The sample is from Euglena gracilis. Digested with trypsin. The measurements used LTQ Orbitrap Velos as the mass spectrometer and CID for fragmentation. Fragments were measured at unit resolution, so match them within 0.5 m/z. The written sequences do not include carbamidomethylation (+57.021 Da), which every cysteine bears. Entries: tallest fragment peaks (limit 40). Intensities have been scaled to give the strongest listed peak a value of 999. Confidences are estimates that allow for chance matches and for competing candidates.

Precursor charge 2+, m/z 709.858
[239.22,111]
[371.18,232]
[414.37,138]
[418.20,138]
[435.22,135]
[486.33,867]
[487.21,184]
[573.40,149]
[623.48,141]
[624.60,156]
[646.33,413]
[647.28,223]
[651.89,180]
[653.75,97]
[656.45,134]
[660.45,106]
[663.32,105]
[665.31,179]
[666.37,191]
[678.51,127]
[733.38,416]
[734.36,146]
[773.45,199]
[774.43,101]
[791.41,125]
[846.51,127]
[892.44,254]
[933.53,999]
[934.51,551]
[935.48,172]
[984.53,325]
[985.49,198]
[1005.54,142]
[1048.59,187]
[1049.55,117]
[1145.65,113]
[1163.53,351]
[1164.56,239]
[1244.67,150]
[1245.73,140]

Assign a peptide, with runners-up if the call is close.
VRDDSISPNPYR 0.99

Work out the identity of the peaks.
933.53 y8; 486.33 b4; 934.51 y8 13C; 733.38 y6; 646.33 y5; 1163.53 y10; 984.53 b9; 1164.56 y10 13C; 371.18 b3; 647.28 y5 13C; 773.45 b7; 985.49 b9 13C; 1048.59 y9; 487.21 b4 13C; 1244.67 b11; 573.40 b5; 734.36 y6 13C; 1245.73 b11 13C; 418.20 y3-NH3; 435.22 y3; 846.51 y7; 1049.55 y9 13C; 1145.65 y10-H2O; 239.22 b2-NH3; 660.45 y11^2; 774.43 b7 13C

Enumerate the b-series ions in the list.
b3, b4, b5, b7, b9 and b11.

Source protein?
Peroxiredoxin (prx4, W8VMP7), residues 16 to 27.

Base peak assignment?
m/z 933.53 is labelled y8, which refers to the last 8 residues (SISPNPYR), charge 1+.